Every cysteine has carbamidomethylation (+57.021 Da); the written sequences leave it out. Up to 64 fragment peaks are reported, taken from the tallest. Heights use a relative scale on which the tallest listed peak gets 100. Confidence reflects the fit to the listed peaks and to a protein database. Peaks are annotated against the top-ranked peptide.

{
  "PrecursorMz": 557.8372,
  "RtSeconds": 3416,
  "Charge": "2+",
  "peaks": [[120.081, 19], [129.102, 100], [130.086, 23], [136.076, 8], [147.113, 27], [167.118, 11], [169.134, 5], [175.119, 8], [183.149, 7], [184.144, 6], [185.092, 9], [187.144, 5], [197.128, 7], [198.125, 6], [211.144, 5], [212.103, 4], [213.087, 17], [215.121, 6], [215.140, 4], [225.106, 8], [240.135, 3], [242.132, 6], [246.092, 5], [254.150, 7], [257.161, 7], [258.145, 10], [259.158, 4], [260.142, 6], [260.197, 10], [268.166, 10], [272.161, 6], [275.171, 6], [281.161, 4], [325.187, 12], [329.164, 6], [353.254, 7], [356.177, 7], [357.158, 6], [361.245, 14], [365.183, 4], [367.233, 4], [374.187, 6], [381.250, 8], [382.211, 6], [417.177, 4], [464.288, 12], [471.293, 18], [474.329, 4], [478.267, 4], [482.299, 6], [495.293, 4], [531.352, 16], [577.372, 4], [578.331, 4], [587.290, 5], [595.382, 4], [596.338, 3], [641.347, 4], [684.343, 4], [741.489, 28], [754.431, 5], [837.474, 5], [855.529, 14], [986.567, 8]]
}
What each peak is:
mz,ion
129.102,y1-H2O+
130.086,y1-NH3+
147.113,y1+
242.132,b2-H2O+
254.150,GLT-H2O internal
260.142,b2+
260.197,y2+
268.166,PLG internal
272.161,GLT internal
325.187,NPL internal
356.177,b3-H2O+
357.158,b3-NH3+
361.245,y3+
374.187,b3+
381.250,PLGL internal
382.211,NPLG internal
474.329,y4+
482.299,PLGLT internal
531.352,y5+
595.382,PLGLTL internal
641.347,b6+
741.489,y7+
754.431,b7+
837.474,b8-H2O+
855.529,y8+
986.567,y9+
ID: KMNPLGLTLK
Posterior probability: 0.99
Mods: none | Molecular formula: C50H91N13O13S | Calculated mass: 1113.6580 Da | Error: +1.7 ppm | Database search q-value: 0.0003 | Protein match: Outer membrane protein beta-barrel domain-containing protein (TDE_2567, Q73K24) | Location: 204-213 | Organism: Treponema denticola | Order not shown by the fragments: P4-L5

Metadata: Sample: Treponema denticola ATCC 35405. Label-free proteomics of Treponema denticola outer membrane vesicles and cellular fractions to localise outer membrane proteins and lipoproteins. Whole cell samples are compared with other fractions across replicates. enzyme=trypsin. Acquisition: HCD on Q Exactive.